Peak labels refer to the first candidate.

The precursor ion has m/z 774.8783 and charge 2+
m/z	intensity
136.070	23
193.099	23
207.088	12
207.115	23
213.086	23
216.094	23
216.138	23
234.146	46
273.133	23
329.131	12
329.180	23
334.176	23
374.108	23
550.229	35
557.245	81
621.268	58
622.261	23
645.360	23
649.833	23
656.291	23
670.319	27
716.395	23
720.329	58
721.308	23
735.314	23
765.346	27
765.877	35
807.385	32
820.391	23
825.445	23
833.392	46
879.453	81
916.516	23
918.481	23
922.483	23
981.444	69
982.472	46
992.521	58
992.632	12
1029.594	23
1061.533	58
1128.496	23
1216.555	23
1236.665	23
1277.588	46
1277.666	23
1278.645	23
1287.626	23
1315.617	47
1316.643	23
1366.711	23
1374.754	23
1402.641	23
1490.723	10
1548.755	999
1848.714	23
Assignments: 234.146 (y_2+ +SK), 557.245 (y_4+ +C[+57.0215]Y), 670.319 (y_5+ +I), 833.392 (y_6+ +Y), 879.453 (b_7+), 992.521 (b_8+ +I), 1315.617 (b_10+ +C[+57.0215]Y), 1402.641 (b_11+ +S), 216.138 (y_2-H2O+), 1287.626 (a_10+), 765.877 (p-H2O++), 1548.755 (p+)
Sequences that fit: {"RDPYLAYIC[+57.0215]YSK": 0.90}
Modified residues: carbamidomethylation on C9; Cleavages seen: 5 of 11; Neutral mass: 1547.742 Da; Order not shown by the fragments: R1-A6, C9-Y10

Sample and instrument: Sample details: organism: Schwanniomyces etchellsii; strain: CECT 11406; material: yeast cells. The digesting enzyme was trypsin. MS/MS acquired on TripleTOF 6600+.